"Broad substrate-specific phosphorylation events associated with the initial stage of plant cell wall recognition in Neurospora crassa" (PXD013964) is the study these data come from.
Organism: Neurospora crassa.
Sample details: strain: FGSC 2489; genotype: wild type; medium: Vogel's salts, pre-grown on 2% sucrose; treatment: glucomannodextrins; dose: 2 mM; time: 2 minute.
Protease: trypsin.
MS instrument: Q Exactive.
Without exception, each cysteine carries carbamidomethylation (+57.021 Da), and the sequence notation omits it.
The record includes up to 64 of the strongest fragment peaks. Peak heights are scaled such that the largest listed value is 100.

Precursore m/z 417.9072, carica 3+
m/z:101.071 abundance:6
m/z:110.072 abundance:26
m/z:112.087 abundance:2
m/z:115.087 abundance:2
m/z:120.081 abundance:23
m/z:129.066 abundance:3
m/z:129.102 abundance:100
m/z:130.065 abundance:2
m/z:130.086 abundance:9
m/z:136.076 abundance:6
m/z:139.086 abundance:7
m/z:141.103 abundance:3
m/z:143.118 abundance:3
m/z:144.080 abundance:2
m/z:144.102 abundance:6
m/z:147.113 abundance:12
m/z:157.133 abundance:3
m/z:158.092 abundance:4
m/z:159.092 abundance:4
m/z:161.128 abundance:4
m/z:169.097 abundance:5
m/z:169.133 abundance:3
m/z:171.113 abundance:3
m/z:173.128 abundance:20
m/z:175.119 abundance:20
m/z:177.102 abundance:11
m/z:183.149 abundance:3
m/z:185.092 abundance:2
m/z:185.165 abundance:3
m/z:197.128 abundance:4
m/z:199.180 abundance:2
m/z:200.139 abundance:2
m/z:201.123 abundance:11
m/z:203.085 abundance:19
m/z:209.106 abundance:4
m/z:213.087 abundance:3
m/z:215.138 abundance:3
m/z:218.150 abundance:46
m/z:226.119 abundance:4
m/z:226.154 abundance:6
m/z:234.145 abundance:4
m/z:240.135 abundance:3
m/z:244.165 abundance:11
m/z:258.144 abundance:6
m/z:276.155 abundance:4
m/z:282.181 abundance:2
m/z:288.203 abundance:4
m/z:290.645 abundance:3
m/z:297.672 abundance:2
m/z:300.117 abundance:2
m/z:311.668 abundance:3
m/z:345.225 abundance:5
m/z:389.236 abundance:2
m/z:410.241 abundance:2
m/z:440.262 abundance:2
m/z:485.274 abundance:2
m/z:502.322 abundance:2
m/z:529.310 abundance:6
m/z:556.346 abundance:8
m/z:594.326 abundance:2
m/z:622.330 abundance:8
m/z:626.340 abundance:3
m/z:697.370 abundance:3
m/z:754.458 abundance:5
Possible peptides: no peptide assigned
Neutral mass: 1250.700 Da